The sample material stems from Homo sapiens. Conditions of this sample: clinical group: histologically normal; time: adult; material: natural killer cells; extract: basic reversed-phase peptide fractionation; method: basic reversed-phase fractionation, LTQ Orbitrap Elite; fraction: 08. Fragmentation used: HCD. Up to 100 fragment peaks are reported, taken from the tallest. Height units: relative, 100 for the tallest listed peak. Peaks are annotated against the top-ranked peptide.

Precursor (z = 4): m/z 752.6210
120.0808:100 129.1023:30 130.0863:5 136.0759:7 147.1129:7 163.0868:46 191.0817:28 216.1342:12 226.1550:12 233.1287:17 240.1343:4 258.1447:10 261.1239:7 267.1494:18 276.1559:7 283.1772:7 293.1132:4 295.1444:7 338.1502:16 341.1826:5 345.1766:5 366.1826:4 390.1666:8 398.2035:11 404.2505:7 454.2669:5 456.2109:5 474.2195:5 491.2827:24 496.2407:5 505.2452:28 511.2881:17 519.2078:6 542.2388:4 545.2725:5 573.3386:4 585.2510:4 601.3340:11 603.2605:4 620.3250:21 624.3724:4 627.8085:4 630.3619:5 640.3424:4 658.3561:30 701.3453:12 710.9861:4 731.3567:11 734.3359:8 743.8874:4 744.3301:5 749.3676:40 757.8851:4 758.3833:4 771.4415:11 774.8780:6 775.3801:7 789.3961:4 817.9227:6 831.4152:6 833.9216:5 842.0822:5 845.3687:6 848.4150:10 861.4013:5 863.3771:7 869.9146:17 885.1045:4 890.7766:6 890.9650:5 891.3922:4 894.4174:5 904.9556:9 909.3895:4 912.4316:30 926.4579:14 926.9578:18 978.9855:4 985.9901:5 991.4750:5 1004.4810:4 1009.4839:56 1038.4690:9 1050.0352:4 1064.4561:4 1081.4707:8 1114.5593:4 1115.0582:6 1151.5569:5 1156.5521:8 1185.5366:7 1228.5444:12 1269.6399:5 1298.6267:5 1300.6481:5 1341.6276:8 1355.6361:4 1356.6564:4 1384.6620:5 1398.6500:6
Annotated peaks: 147.1129 (y1), 276.1559 (y2), 404.2505 (y3), 491.2827 (y4), 620.3250 (y5), 749.3676 (y6), 912.4316 (y7), 1009.4839 (y8), 505.2452 (y8++), 1156.5521 (y9), 1269.6399 (y10), 1384.6620 (y11), 833.9216 (y14++), 1050.0352 (y18++), 1114.5593 (y19++), 890.7766 (y23+++), 191.0817 (b1), 338.1502 (b2), 542.2388 (b4), 909.3895 (b7), 1081.4707 (b9), 1228.5444 (b10), 1341.6276 (b11), 1398.6500 (b12), 869.9146 (b15++), 926.4579 (b16++), 129.1023 (y1-H2O), 130.0863 (y1-NH3), 258.1447 (y2-H2O), 731.3567 (y6-H2O), 366.1826 (y6-H2O++), 894.4174 (y7-H2O), 991.4750 (y8-H2O), 496.2407 (y8-H2O++), 861.4013 (b15-NH3++), 163.0868 (a1), 216.1342 (SK internal), 226.1550 (PK internal), 233.1287 (PY-CO internal), 261.1239 (PY internal), 267.1494 (FF-CO internal), 283.1772 (GPK internal), 293.1132 (YE internal), 295.1444 (FF internal), 341.1826 (PKD internal), 345.1766 (ESK internal), 390.1666 (PYE internal), 398.2035 (GPKD internal), 454.2669 (PKDL internal), 474.2195 (EESK internal), 519.2078 (PYEE internal), 601.3340 (PKDLF internal), 734.3359 (PYEESK internal), 120.0808 (imm. F), 136.0759 (imm. Y), 926.9578 (b16++ M+1), 1115.0582 (y19++ M+1)
Potential peptides:
  (carb)-FFFGTHETAFLGPKDLFPYEESKEK, 0.99
Modified residues: carbamylation on the N-terminus; Formula: C143H199N31O41; Mass error: +3.6 ppm; Matched intensity: 74%; Source protein: Hepatoma-derived growth factor (HDGF, P51858); Position in protein: 48-72; Taxon: Homo sapiens